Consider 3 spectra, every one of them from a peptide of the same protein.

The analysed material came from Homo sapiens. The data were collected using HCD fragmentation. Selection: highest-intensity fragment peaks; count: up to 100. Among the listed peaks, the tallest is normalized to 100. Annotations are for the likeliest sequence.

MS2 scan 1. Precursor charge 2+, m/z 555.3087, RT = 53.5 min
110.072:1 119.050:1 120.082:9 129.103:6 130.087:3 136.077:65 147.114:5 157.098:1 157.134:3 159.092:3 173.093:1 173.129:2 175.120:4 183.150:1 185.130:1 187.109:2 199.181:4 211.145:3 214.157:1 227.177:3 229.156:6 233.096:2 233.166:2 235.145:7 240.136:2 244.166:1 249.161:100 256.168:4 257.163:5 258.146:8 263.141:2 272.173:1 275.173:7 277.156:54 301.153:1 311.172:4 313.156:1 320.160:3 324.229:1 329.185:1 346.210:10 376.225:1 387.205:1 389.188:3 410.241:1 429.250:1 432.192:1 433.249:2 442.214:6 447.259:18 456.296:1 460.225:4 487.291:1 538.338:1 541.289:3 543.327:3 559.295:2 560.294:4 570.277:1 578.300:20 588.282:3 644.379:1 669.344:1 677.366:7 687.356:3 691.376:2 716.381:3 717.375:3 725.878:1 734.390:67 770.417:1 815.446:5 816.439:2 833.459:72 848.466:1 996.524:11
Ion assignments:
147.114  y1 +K
275.173  y2 +Q
346.210  y3 +A
447.259  y4 +T
578.300  y5 +M
677.366  y6 +V
734.390  y7 +G
833.459  y8 +V
996.524  y9 +Y
277.156  b2 +LY
376.225  b3 +V
433.249  b4 +G
129.103  y1-H2O
130.087  y1-NH3
257.163  y2-H2O
258.146  y2-NH3
329.185  y3-NH3
429.250  y4-H2O
560.294  y5-H2O
716.381  y7-H2O
815.446  y8-H2O
816.439  y8-NH3
249.161  a2
157.098  VG internal
173.093  TA internal
233.096  MT internal
235.145  YV-CO internal
256.168  VGV internal
263.141  YV internal
301.153  TAQ internal
320.160  YVG internal
387.205  VGVM internal
389.188  GVMT internal
432.192  MTAQ internal
136.077  imm(Y)
Likeliest peptide: LYVGVMTAQK, probability 99%

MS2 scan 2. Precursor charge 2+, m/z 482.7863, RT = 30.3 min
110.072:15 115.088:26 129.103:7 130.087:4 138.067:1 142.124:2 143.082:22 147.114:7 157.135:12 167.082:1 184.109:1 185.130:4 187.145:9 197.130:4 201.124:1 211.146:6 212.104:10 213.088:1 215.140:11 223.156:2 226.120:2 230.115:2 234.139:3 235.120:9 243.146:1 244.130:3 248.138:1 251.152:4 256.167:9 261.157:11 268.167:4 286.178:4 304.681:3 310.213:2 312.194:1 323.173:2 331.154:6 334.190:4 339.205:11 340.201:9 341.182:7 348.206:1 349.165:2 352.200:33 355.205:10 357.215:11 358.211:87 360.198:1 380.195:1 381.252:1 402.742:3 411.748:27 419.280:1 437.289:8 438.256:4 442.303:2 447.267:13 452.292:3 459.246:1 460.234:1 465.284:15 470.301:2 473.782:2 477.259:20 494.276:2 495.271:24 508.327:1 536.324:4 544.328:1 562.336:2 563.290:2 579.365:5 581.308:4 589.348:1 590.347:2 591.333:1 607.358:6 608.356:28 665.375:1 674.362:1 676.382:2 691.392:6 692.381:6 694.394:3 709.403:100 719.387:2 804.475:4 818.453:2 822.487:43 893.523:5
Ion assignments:
147.114  y1 +K
261.157  y2 +N
358.211  y3 +P
495.271  y4 +H
248.138  y4++
608.356  y5 +L
304.681  y5++
709.403  y6 +T
355.205  y6++
822.487  y7 +I
411.748  y7++
893.523  y8 +A
447.267  y8++
143.082  b2 +AA
256.167  b3 +I
357.215  b4 +T
470.301  b5 +L
607.358  b6 +H
818.453  b8 +PN
129.103  y1-H2O
130.087  y1-NH3
243.146  y2-H2O
244.130  y2-NH3
340.201  y3-H2O
341.182  y3-NH3
477.259  y4-H2O
591.333  y5-NH3
691.392  y6-H2O
692.381  y6-NH3
804.475  y7-H2O
402.742  y7-H2O++
339.205  b4-H2O
452.292  b5-H2O
589.348  b6-H2O
115.088  a2
442.303  a5
579.365  a6
473.782  precursor-H2O++
157.135  AI-CO internal
184.109  PN-CO internal
185.130  AI internal
187.145  IT-CO internal
197.130  IT-H2O internal
212.104  PN internal
215.140  IT internal
223.156  LH-CO internal
235.120  HP internal
251.152  LH internal
268.167  AIT-H2O internal
286.178  AIT internal
334.190  TLH-H2O internal
348.206  LHP internal
349.165  HPN internal
352.200  TLH internal
465.284  ITLH internal
110.072  imm(H)
Likeliest peptide: AAITLHPNK, probability 99%

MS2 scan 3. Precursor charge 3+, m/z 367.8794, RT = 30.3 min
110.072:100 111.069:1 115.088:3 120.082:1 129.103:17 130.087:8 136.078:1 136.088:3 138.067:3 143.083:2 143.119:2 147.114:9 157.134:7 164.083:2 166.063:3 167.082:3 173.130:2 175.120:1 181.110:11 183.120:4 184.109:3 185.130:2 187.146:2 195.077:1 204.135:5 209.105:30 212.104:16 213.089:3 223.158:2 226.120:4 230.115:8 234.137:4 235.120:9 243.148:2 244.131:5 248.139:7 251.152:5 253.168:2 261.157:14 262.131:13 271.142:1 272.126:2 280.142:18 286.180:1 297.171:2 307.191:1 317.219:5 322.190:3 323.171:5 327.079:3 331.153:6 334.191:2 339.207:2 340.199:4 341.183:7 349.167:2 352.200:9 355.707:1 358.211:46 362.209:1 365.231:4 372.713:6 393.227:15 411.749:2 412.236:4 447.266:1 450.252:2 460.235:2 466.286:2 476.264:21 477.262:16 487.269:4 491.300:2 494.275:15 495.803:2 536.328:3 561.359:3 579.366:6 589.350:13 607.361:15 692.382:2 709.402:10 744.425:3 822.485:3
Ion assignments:
147.114  y1 +K
261.157  y2 +N
358.211  y3 +P
248.139  y4++ +H
709.402  y6 +TL
822.485  y7 +I
411.749  y7++
447.266  y8++ +A
322.190  y9+++ +A
209.105  b2 +HA
280.142  b3 +A
393.227  b4 +I
494.275  b5 +T
607.361  b6 +L
744.425  b7 +H
372.713  b7++
129.103  y1-H2O
130.087  y1-NH3
243.148  y2-H2O
244.131  y2-NH3
340.199  y3-H2O
341.183  y3-NH3
477.262  y4-H2O
692.382  y6-NH3
262.131  b3-H2O
476.264  b5-H2O
589.350  b6-H2O
412.236  b8-H2O++
181.110  a2
365.231  a4
579.366  a6
115.088  AA-CO internal
143.083  AA internal
157.134  AI-CO internal
184.109  PN-CO internal
185.130  AI internal
212.104  PN internal
223.158  LH-CO internal
235.120  HP internal
251.152  LH internal
286.180  AIT internal
334.191  TLH-H2O internal
352.200  TLH internal
110.072  imm(H)
Likeliest peptide: HAAITLHPNK, probability 99%

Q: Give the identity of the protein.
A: Chondroitin sulfate synthase 3 (CHSY3, Q70JA7).

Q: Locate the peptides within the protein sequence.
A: LYVGVMTAQK (173-182), HAAITLHPNK (388-397), AAITLHPNK (389-397).

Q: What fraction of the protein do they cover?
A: Sequence coverage is 2% (20 of 882 residues).